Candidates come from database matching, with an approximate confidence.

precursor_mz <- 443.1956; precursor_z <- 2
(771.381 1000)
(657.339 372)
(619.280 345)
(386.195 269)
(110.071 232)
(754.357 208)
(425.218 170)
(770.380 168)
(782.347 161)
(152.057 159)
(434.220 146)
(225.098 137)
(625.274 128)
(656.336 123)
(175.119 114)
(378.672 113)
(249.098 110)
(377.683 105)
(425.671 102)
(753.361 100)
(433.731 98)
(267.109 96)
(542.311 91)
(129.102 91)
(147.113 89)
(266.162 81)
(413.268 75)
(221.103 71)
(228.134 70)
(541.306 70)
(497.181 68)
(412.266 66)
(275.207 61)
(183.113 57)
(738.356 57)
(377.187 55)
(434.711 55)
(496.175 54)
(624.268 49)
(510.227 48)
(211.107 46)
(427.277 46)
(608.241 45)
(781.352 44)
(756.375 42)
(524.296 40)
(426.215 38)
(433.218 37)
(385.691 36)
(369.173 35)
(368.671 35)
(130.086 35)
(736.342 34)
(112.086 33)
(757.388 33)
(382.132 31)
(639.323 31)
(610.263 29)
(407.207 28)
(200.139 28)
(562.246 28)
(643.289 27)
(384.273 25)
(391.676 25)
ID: EHGENGSR [95%]
Mods: none | Monoisotopic mass: 884.3737 Da | Precursor error: +3.4 ppm | Intensity explained: 17% | Bonds covered: 4 of 7 | Order not fixed by the main ion series: G3-E4, N5-S7
Peak annotations:
Imm-H: 110.071
Imm-R-NH3: 112.086
y1: 175.119
b2-H2O: 249.098
b2: 267.109
y7++: 378.672
y4: 433.218
y6: 619.280
Likely also present: INDEHKK/2 at m/z 442.24, with y1 147.113, b2 228.134, y2 275.207, y3 412.266, y4 541.306, y5 656.336, y6 770.380

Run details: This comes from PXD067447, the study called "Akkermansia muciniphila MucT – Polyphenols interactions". Source species: Akkermansia muciniphila ATCC BAA-835. Recorded for this sample: strain: MucT (ATCC BAA-835); material: cells; medium: basal medium; treatment: vehicle control; time: 12 h. The proteins underwent trypsin digestion. For these measurements the instrument was Orbitrap Exploris 480 and fragmentation was done by HCD.